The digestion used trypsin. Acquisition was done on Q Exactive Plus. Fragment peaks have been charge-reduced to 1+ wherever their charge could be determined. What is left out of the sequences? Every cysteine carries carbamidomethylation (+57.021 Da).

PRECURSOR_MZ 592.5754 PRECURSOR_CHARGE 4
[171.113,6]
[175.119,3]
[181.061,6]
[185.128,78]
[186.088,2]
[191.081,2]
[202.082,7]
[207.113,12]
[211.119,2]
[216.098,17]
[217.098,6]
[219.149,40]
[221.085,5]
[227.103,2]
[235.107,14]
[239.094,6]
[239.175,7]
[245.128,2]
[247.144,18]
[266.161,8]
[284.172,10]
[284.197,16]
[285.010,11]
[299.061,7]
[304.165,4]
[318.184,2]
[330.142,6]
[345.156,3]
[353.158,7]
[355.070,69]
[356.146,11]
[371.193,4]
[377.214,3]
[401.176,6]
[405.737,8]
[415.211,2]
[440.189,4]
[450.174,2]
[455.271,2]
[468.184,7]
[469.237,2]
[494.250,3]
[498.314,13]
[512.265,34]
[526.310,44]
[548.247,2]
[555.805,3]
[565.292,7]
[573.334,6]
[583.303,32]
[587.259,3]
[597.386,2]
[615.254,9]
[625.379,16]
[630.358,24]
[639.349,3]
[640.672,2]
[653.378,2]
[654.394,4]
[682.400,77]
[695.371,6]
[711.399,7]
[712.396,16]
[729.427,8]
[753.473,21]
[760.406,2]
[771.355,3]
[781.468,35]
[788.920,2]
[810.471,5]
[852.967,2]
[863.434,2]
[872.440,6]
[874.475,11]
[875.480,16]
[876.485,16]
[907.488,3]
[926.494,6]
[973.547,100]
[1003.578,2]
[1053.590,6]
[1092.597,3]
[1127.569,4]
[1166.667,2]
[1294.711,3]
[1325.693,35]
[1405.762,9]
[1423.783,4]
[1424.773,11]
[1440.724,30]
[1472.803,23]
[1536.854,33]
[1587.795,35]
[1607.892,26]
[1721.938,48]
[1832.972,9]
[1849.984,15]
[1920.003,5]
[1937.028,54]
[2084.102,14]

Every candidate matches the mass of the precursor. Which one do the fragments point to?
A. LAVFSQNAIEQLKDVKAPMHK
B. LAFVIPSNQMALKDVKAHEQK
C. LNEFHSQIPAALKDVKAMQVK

LAVFSQNAIEQLKDVKAPMHK, option A. b and y ions with a match: 21 for A, 2 for B and 0 for C.

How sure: very high, 99%
What each peak is:
284.172 y2+
415.211 y3+
512.265 y4+
583.303 y5+
711.399 y6+
810.471 y7+
405.737 y7++
1053.590 y9+
1166.667 y10+
1423.783 y12+
712.396 y12++
1536.854 y13+
1607.892 y14+
1721.938 y15+
1849.984 y16+
1937.028 y17+
185.128 b2+
284.197 b3+
760.406 b7+
2084.102 b19+
695.371 b19+++
266.161 y2-H2O+
907.488 y8-H2O+
639.349 y11-NH3++
1405.762 y12-H2O+
852.967 y15-NH3++
1832.972 y16-NH3+
1920.003 y17-NH3+
1424.773 b13-H2O+
330.142 int(SQN)
371.193 int(IEQ)
401.176 int(SQNA)